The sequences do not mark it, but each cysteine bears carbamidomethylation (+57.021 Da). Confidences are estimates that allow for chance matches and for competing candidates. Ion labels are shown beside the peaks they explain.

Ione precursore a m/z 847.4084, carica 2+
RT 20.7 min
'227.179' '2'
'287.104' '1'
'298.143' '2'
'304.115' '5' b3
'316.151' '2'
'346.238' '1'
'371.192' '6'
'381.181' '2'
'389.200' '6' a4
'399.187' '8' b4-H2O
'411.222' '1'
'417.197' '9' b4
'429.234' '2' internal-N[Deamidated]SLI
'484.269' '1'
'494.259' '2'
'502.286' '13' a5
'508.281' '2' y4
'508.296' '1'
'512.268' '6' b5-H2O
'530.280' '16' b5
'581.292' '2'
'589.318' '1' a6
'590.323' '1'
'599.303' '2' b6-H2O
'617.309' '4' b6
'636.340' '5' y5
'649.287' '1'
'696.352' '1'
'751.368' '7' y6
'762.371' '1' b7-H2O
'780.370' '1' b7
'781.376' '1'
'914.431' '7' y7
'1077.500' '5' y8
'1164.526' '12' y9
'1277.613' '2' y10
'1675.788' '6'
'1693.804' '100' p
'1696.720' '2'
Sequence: TN[Deamidated]SLISYYDQSFVR - highly likely
Chemical formula: C76H112N18O26
Precursor mass error: +1.6 ppm
Precursor neutral mass: 1692.802 Da

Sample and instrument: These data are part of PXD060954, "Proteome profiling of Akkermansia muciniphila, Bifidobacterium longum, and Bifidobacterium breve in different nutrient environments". The sample derives from Akkermansia muciniphila ATCC BAA-835. Conditions of this sample: strain: ATCC BAA-835; treatment: monoculture; medium: BHI base medium; material: cell pellet; time: 24 h. The peptides result from digestion with trypsin. Note that the instrument was timsTOF Pro.